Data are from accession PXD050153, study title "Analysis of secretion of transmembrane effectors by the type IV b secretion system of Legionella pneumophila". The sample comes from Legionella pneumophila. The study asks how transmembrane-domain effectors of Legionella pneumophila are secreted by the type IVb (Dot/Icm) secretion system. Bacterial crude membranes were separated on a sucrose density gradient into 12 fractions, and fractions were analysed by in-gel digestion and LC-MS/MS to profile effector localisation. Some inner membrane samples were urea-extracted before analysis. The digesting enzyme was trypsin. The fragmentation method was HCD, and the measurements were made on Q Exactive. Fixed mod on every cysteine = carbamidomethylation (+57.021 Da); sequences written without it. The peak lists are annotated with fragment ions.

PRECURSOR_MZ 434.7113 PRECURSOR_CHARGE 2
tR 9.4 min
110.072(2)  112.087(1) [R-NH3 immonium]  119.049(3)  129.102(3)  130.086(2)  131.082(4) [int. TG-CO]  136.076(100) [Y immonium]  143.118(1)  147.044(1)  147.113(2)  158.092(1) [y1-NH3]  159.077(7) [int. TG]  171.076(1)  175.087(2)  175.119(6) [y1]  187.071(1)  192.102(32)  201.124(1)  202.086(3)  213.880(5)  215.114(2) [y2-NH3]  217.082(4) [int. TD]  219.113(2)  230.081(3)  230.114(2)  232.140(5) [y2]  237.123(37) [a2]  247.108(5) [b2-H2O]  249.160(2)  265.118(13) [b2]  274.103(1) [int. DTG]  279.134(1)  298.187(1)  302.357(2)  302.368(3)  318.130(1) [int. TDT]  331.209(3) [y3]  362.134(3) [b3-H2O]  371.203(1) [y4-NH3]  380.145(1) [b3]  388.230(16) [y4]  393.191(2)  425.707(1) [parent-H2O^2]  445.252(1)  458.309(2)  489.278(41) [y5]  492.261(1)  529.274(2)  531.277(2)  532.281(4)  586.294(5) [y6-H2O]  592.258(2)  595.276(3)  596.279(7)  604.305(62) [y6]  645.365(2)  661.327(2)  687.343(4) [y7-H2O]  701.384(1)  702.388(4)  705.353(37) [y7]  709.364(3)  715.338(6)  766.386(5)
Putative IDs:
1. YTDTGVGR [0.99]
Chemical formula: C36H57N11O14 | Theoretical neutral mass: 867.4086 Da | Matched intensity: 74% | Observed mass: 867.408 Da | Residues whose order the peaks leave open: none